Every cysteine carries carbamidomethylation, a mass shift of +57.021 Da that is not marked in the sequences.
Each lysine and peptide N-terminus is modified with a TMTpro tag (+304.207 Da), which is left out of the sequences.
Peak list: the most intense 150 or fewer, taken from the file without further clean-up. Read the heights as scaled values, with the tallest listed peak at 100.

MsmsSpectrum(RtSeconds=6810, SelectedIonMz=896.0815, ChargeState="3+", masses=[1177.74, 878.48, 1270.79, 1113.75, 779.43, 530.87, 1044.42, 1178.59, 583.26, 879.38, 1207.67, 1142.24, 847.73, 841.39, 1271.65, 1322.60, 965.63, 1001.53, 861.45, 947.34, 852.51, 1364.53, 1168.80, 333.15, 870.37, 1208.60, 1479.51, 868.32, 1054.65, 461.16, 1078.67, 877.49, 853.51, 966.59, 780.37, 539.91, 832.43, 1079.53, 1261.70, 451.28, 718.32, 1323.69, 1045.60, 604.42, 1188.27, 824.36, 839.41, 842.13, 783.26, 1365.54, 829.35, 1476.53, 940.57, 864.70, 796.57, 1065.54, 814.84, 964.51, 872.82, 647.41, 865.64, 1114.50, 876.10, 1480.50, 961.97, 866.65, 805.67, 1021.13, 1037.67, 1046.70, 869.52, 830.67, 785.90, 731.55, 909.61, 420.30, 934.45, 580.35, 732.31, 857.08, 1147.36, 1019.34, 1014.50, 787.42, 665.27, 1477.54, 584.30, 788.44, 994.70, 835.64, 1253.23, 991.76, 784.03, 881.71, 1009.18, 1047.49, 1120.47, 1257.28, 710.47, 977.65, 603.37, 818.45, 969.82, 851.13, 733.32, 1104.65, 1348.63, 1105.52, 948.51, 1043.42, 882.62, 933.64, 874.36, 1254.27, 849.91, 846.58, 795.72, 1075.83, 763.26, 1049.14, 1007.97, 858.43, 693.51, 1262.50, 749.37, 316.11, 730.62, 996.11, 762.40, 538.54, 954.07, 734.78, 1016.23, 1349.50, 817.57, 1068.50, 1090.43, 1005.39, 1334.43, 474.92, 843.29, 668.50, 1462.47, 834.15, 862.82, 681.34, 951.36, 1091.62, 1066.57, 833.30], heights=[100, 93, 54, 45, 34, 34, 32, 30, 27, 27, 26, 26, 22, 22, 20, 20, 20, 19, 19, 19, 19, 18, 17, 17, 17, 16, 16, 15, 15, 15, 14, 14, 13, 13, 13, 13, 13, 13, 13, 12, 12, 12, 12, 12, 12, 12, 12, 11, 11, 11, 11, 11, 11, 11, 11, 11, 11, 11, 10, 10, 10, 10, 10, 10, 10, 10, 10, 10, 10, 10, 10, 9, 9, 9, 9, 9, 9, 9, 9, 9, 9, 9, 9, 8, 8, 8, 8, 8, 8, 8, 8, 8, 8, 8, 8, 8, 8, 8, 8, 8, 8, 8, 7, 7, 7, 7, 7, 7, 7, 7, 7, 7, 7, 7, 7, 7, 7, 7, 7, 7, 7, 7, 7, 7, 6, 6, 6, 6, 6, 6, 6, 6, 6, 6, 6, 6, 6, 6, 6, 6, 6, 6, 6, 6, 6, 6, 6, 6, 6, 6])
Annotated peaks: 333.15 (y2); 461.16 (y4); 647.41 (y5); 762.40 (y6); 1005.39 (y8); 1120.47 (y9); 1364.53 (y11); 1479.51 (y12); 420.30 (b1); 583.26 (b2); 779.43 (b4); 878.48 (b5); 1078.67 (b7); 1207.67 (b8); 1322.60 (b9); 710.47 (b10 2+); 841.39 (b12 2+); 1113.75 (b16 2+); 1142.24 (b17 2+); 1177.74 (b18 2+); 1270.79 (b19 2+); 316.11 (y2-NH3); 584.30 (b2 isotope); 780.37 (b4 isotope); 879.38 (b5 isotope); 1208.60 (b8 isotope); 1323.69 (b9 isotope); 1365.54 (y11 isotope); 1480.50 (y12 isotope)
Plausible peptides:
#1 DYPVVSIEDPFDQDDWGAWQ (0.99)
PTMs: only the fixed ones
Calculated monoisotopic mass: 2685.2196 Da
Mass error: +1.2 ppm
Cleavages seen: 16 of 19
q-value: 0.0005
Organism: Homo sapiens
Observed mass: 2685.223 Da
Order not fixed by the main ion series: P3-V4, S6-I7, Q13-D14

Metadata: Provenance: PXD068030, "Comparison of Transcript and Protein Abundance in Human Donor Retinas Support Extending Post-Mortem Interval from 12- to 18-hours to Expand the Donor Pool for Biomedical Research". The analysed material came from Homo sapiens. Experimental condition: material: retina (macular punch inferior to fovea); mixed in multiplex: post-mortem interval 12 h and 18 h, 7 donors; fraction: high pH fraction 21% acetonitrile. The protease here was trypsin. Instrument: Orbitrap Eclipse; fragmentation: CID. Fragment masses are of low resolution, good to about 0.5 m/z.